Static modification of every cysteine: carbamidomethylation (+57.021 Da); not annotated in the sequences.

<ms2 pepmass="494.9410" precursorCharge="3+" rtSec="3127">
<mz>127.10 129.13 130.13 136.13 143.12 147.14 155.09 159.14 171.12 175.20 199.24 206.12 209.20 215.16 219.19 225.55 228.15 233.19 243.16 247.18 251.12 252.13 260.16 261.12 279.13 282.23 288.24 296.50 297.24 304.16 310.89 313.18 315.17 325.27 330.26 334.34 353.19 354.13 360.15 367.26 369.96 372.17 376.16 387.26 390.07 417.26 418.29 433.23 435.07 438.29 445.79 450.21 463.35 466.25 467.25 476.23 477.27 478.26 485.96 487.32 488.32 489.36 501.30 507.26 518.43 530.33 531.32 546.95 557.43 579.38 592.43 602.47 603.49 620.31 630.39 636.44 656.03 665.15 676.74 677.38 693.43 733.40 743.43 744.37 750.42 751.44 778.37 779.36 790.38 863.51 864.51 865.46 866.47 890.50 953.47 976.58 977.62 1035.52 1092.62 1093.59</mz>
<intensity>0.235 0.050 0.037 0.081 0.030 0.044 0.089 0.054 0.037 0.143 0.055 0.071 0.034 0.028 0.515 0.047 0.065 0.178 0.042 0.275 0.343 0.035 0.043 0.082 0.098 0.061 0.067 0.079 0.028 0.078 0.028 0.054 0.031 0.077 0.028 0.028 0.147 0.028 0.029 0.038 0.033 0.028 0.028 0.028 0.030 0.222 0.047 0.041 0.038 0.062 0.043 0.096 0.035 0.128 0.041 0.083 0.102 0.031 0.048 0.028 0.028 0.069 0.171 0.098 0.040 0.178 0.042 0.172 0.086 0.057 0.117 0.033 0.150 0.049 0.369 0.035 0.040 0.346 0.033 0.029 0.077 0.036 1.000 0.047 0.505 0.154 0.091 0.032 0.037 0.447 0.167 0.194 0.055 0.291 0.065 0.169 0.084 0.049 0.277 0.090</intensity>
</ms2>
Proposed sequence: GPGSAHILGYLIER (secure)
Chemical formula: C67H107N19O19
Mass error: +1.4 ppm
Matched intensity: 34%
Cleavages seen: 12 of 13
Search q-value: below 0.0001
Organism: Homo sapiens
Observed mass: 1481.801 Da
Order not shown by the fragments: S4-A5
Interpreted peaks: 175.20 y1 | 304.16 y2 | 417.26 y3 | 530.33 y4 | 693.43 y5 | 750.42 y6 | 863.51 y7 | 976.58 y8 | 557.43 y9^2 | 636.44 y11^2 | 665.15 y12^2 | 476.23 y13^3 | 155.09 b2 | 507.26 b6 | 620.31 b7 | 790.38 b9 | 953.47 b10 | 477.27 b10^2 | 127.10 a2 | 136.13 immonium Y | 418.29 y3+i | 531.32 y4+i | 751.44 y6+i | 864.51 y7+i | 977.62 y8+i

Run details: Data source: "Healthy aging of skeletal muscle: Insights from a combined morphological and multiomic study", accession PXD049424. Source species: Homo sapiens. Enzyme: trypsin. Mass spectrometer: Orbitrap Fusion Lumos. Fragmentation method: HCD. MS2 resolution: low (0.5 m/z tolerance).